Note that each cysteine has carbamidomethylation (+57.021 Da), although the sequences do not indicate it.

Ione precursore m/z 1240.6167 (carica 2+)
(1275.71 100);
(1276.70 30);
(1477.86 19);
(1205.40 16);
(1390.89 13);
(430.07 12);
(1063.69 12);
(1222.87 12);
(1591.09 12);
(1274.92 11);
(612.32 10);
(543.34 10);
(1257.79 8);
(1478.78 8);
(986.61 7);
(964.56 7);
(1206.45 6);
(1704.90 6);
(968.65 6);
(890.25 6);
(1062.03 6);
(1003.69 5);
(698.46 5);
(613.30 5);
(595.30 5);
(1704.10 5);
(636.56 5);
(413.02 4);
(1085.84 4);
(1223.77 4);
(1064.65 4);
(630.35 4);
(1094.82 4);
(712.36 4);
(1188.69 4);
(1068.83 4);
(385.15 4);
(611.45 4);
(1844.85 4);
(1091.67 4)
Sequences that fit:
1. YEQLNELLSDPDVVNDSDK[Label:13C(6)15N(2)]LR[Label:13C(6)15N(4)] (high)
Mods: a heavy SILAC label on K19 and a heavy SILAC label on R21; Elemental formula: C93[13C]12H168N22[15N]6O40; Theoretical neutral mass: 2479.2197 Da; Precursor error: -0.4 ppm; Explained intensity: 69%; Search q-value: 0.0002; Taxon: Staphylococcus aureus; Measured neutral mass: 2479.219 Da; Order not fixed by the main ion series: Y1-E2, Q3-E6, P11-D12, V14-D16, S17-R21
Labelled peaks: b(5)-H2O 630.35, y(5) 636.56, y(8) 964.56, b(8)-NH3 986.61, b(8) 1003.69, y(9) 1063.69, y(9)+i 1064.65, y(19)-H2O(2+) 1085.84, y(19)(2+) 1094.82, b(10)-NH3 1188.69, b(10) 1205.40, b(10)+i 1206.45, y(11)-H2O 1257.79, y(11) 1275.71, y(11)+i 1276.70, y(12) 1390.89, y(13) 1477.86, y(13)+i 1478.78, y(14) 1591.09, y(15) 1704.10, b(16) 1844.85

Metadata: Source species: Staphylococcus aureus subsp. aureus str. Newman. Sample details: strain: Newman; material: cells; medium: chemically defined medium without methionine; treatment: methionine addition after methionine deprivation; dose: 10 mM methionine. The peptides come from proteins digested with trypsin. Expect fragment mass errors of up to 0.5 m/z.